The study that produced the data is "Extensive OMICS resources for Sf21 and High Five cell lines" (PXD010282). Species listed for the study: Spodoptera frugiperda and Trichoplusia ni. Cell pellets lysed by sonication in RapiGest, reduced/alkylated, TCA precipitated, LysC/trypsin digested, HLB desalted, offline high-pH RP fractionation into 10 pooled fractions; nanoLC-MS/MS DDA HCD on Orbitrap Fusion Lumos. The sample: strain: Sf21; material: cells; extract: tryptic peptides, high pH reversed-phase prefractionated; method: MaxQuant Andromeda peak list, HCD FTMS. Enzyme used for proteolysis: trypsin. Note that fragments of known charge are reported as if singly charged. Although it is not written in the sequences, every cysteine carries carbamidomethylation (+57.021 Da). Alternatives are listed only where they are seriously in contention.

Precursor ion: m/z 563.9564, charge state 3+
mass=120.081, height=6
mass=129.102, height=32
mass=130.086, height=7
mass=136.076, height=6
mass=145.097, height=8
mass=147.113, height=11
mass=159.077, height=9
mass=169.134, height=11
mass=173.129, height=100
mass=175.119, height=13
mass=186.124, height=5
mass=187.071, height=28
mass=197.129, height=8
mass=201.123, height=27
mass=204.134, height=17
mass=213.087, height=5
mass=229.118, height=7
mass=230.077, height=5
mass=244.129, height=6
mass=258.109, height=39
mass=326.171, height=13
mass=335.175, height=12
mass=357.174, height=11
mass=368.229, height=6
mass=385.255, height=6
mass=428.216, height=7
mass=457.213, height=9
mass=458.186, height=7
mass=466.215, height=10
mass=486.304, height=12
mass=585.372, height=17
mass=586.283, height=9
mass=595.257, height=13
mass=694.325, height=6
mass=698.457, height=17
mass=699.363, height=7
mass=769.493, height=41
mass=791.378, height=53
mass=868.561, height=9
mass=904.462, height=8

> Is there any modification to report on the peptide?
The answer is no.

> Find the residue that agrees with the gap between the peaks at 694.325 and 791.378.
The gap equals 97.053 and corresponds to proline (P), which has a residue mass of 97.053.

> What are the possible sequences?
1. SLIDNDKIPVEMMGK | 0.99

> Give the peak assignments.
y1 = 147.113, y2 = 204.134, y3 = 335.175, y4 = 466.215, y5 = 595.257, y6 = 694.325, y7 = 791.378, y8 = 904.462, b2 = 201.123, y1-H2O = 129.102, y1-NH3 = 130.086, y2-H2O = 186.124, a2 = 173.129, int PV-CO = 169.134, int PV = 197.129, int ID = 229.118, int DN = 230.077, int DK = 244.129, int PVE = 326.171, int PVEM = 457.213, int IDND = 458.186